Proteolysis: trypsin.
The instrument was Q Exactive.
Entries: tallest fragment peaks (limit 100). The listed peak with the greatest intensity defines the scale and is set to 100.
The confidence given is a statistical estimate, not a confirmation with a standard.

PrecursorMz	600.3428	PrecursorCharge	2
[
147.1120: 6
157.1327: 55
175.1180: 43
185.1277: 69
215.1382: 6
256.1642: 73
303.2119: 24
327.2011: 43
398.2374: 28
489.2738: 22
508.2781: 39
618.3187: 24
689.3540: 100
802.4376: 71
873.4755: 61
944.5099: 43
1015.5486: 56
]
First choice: ALAAALAEGEKR
Assignment confidence: confident
Formula: C51H90N16O17 | Calculated mass: 1198.6670 Da | Error: +3.4 ppm | Backbone bonds with an ion: 9 of 11 | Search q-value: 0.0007 | Observed mass: 1198.671 Da | Order taken from the database: A1-L2, G9-E10
Interpreted peaks:
ion	m/z
y6	689.3540
b3	256.1642
y7	802.4376
b2	185.1277
y8	873.4755
y10	1015.5486
a2	157.1327
y1	175.1180
b4	327.2011
y9	944.5099
y10²⁺	508.2781
b5	398.2374
y2	303.2119
y5	618.3187
y4	489.2738